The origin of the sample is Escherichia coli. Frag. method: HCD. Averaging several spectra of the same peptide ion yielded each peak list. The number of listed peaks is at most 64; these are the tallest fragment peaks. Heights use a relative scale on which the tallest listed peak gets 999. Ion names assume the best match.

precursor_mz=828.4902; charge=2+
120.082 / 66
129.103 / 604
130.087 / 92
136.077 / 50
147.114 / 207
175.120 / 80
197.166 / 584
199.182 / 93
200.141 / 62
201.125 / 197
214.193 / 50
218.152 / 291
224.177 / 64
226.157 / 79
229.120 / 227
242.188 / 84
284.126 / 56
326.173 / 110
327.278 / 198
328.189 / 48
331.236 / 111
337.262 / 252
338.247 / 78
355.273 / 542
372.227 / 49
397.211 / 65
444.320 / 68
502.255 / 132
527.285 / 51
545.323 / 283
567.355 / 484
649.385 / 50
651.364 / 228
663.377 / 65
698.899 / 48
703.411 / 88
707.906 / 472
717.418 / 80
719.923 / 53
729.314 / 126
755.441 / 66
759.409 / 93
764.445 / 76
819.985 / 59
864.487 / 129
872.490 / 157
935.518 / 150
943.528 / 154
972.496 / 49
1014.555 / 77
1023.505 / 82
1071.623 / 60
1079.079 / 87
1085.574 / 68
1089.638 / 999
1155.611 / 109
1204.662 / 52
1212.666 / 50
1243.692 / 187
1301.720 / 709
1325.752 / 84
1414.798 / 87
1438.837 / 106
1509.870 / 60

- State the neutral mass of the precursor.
  The neutral mass is 1654.966 Da, from (m/z − 1.00728) × 2.

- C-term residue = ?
  Lysine (K).

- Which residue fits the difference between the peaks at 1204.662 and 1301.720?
  Taking the difference yields 97.058, in agreement with proline (P), residue mass 97.053.

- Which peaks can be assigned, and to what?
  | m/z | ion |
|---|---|
| 147.114 | y1+ |
| 218.152 | y2+ |
| 331.236 | y3+ |
| 444.320 | y4+ |
| 717.418 | y7+ |
| 864.487 | y8+ |
| 1089.638 | y10+ |
| 545.323 | y10++ |
| 1204.662 | y11+ |
| 1301.720 | y12+ |
| 651.364 | y12++ |
| 1414.798 | y13+ |
| 707.906 | y13++ |
| 764.445 | y14++ |
| 242.188 | b2+ |
| 355.273 | b3+ |
| 567.355 | b5+ |
| 1212.666 | b11+ |
| 1325.752 | b12+ |
| 663.377 | b12++ |
| 1438.837 | b13+ |
| 719.923 | b13++ |
| 1509.870 | b14+ |
| 755.441 | b14++ |
| 129.103 | y1-H2O+ |
| 130.087 | y1-NH3+ |
| 200.141 | y2-H2O+ |
| 201.125 | y2-NH3+ |
| 1071.623 | y10-H2O+ |
| 698.899 | y13-H2O++ |
| 224.177 | b2-H2O+ |
| 337.262 | b3-H2O+ |
| 338.247 | b3-NH3+ |
| 214.193 | a2+ |
| 327.278 | a3+ |
| 819.985 | p-NH3++ |
| 226.157 | int PK |
| 326.173 | int LPD |
| 120.082 | F immonium |

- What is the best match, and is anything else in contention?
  {"KILPDPKFGSELLAK": 0.99}

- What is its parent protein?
  Small ribosomal subunit protein uS7 (rpsG, P02359), residues 11 to 25.

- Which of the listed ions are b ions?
  b2, b3, b5, b11, b12, b13 and b14.